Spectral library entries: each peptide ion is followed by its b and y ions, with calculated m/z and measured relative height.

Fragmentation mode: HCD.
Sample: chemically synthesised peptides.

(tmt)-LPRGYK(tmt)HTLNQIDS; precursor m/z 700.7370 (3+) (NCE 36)
{221.0768, 33%} = y(2)
{343.2543, 56%} = b(1)
{655.9085, 33%} = b(7)++
{706.4324, 22%} = b(8)++
{762.9744, 22%} = b(9)++
{819.9958, 100%} = b(10)++
{879.4785, 33%} = y(13)++
{884.0251, 78%} = b(11)++

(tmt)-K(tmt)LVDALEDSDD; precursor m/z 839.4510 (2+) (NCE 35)
{134.0448, 5%} = y(1)
{249.0717, 16%} = y(2)
{336.1038, 5%} = y(3)
{493.3260, 100%} = b(5)++
{549.8680, 51%} = b(6)++
{587.4281, 26%} = b(1)
{614.3893, 51%} = b(7)++
{671.9028, 95%} = b(8)++
{700.5121, 12%} = b(2)
{715.4188, 12%} = b(9)++
{772.9323, 21%} = b(10)++
{799.5806, 7%} = b(3)
{914.6075, 28%} = b(4)
{985.6447, 19%} = b(5)
{1098.7288, 9%} = b(6)
{1227.7712, 5%} = b(7)
{1342.7982, 7%} = b(8)

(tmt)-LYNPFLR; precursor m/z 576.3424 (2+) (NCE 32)
{175.1190, 71%} = y(1)
{288.2030, 5%} = y(2)
{343.2543, 28%} = b(1)
{506.3176, 16%} = b(2)
{532.3242, 14%} = y(4)
{620.3605, 100%} = b(3)
{646.3671, 10%} = y(5)
{717.4133, 6%} = b(4)
{809.4304, 36%} = y(6)
{864.4817, 47%} = b(5)
{977.5658, 27%} = b(6)

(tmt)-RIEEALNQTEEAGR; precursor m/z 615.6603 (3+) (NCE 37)
{175.1190, 100%} = y(1)
{193.6393, 5%} = b(1)++
{232.1404, 6%} = y(2)
{303.1775, 23%} = y(3)
{314.7026, 12%} = b(3)++
{379.2239, 28%} = b(4)++
{386.2713, 2%} = b(1)
{414.7425, 27%} = b(5)++
{432.2201, 17%} = y(4)
{471.2845, 19%} = b(6)++
{528.3060, 26%} = b(7)++
{561.2627, 19%} = y(5)
{592.3353, 18%} = b(8)++
{628.3979, 3%} = b(3)
{642.8591, 5%} = b(9)++
{662.3104, 25%} = y(6)
{707.3804, 5%} = b(10)++
{757.4406, 5%} = b(4)
{771.9017, 6%} = b(11)++
{790.3690, 9%} = y(7)
{828.4777, 9%} = b(5)
{835.9310, 3%} = b(13)++
{904.4119, 12%} = y(8)
{941.5618, 4%} = b(6)
{1017.4960, 2%} = y(9)
{1055.6046, 7%} = b(7)
{1088.5331, 2%} = y(10)

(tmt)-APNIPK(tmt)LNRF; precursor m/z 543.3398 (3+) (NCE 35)
{301.2073, 58%} = b(1)
{322.1874, 3%} = y(2)
{398.2601, 3%} = b(2)
{436.2303, 2%} = y(3)
{453.7898, 1%} = y(5)++
{502.3161, 22%} = y(6)++
{512.3030, 57%} = b(3)
{540.3525, 28%} = b(6)++
{549.3143, 4%} = y(4)
{558.8582, 5%} = y(7)++
{596.8945, 13%} = b(7)++
{615.8796, 4%} = y(8)++
{625.3871, 16%} = b(4)
{653.9160, 14%} = b(8)++
{664.4060, 100%} = y(9)++
{1003.6250, 14%} = y(6)
{1230.7520, 1%} = y(8)

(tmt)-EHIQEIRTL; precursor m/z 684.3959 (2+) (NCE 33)
{233.1496, 9%} = y(2)
{359.2128, 51%} = b(1)
{369.2108, 6%} = b(4)++
{389.2507, 11%} = y(3)
{433.7321, 39%} = b(5)++
{490.2741, 13%} = b(6)++
{496.2717, 36%} = b(2)
{502.3347, 100%} = y(4)
{505.2931, 20%} = y(8)++
{568.3247, 68%} = b(7)++
{609.3558, 29%} = b(3)
{618.8485, 22%} = b(8)++
{631.3774, 7%} = y(5)
{737.4144, 22%} = b(4)
{759.4359, 28%} = y(6)
{866.4570, 70%} = b(5)
{872.5200, 23%} = y(7)
{979.5410, 9%} = b(6)
{1009.5789, 49%} = y(8)

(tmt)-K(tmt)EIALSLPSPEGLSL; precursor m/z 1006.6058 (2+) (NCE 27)
{219.1339, 7%} = y(2)
{332.2180, 1%} = y(3)
{389.2395, 2%} = y(4)
{587.4281, 5%} = b(1)
{607.3997, 56%} = b(7)++
{615.3348, 100%} = y(6)
{655.9260, 9%} = b(8)++
{699.4421, 45%} = b(9)++
{702.3668, 5%} = y(7)
{716.4707, 5%} = b(2)
{747.9684, 2%} = b(10)++
{799.4196, 98%} = y(8)
{812.4897, 45%} = b(11)++
{829.5547, 8%} = b(3)
{841.0005, 65%} = b(12)++
{897.5425, 98%} = b(13)++
{900.5919, 10%} = b(4)
{912.5037, 11%} = y(9)
{941.0585, 41%} = b(14)++
{999.5357, 5%} = y(10)
{1013.6760, 19%} = b(5)
{1100.7080, 20%} = b(6)
{1112.6198, 2%} = y(11)
{1213.7920, 59%} = b(7)
{1397.8768, 18%} = b(9)

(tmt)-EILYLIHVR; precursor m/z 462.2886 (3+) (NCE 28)
{175.1190, 15%} = y(1)
{206.1268, 31%} = y(3)++
{262.6688, 28%} = y(4)++
{274.1874, 19%} = y(2)
{319.2108, 17%} = y(5)++
{359.2128, 12%} = b(1)
{400.7425, 11%} = y(6)++
{411.2463, 100%} = y(3)
{457.2845, 2%} = y(7)++
{472.2969, 52%} = b(2)
{524.3303, 81%} = y(4)
{556.3393, 3%} = b(7)++
{585.3809, 80%} = b(3)
{637.4144, 32%} = y(5)
{748.4443, 51%} = b(4)
{800.4777, 11%} = y(6)
{861.5283, 19%} = b(5)
{974.6124, 3%} = b(6)

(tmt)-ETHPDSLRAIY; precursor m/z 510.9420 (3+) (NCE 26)
{182.0812, 17%} = y(1)
{295.1652, 7%} = y(2)
{299.1633, 19%} = b(3)++
{359.2128, 6%} = b(1)
{405.2032, 13%} = b(5)++
{460.2605, 27%} = b(2)
{467.7533, 100%} = y(8)++
{505.2612, 12%} = b(7)++
{522.3035, 3%} = y(4)
{586.8066, 5%} = y(10)++
{597.3194, 98%} = b(3)
{618.8303, 4%} = b(9)++
{635.3875, 5%} = y(5)
{675.3724, 11%} = b(10)++
{722.4196, 36%} = y(6)
{837.4465, 41%} = y(7)
{934.4993, 52%} = y(8)

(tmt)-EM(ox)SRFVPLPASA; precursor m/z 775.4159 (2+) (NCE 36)
{177.0870, 20%} = y(2)
{248.1241, 9%} = y(3)
{345.1768, 100%} = y(4)
{359.2128, 16%} = b(1)
{458.2609, 7%} = y(5)
{498.2627, 11%} = b(6)++
{546.7891, 14%} = b(7)++
{555.3137, 18%} = y(6)
{603.3311, 25%} = b(8)++
{651.8575, 10%} = b(9)++
{654.3821, 4%} = y(7)
{687.3761, 17%} = b(10)++
{730.8921, 8%} = b(11)++
{749.3813, 3%} = b(4)
{896.4498, 5%} = b(5)
{957.5516, 23%} = y(9)
{995.5182, 10%} = b(6)
{1044.5836, 18%} = y(10)
{1191.6190, 4%} = y(11)
{1205.6550, 19%} = b(8)

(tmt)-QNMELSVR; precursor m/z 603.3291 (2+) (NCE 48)
{175.1190, 100%} = y(1)
{274.1874, 13%} = y(2)
{358.2288, 32%} = b(1)
{361.2194, 10%} = y(3)
{472.2717, 58%} = b(2)
{474.3035, 19%} = y(4)
{603.3122, 25%} = b(3)
{732.3548, 33%} = b(4)
{734.3865, 3%} = y(6)
{845.4388, 6%} = b(5)
{848.4294, 3%} = y(7)
{932.4709, 2%} = b(6)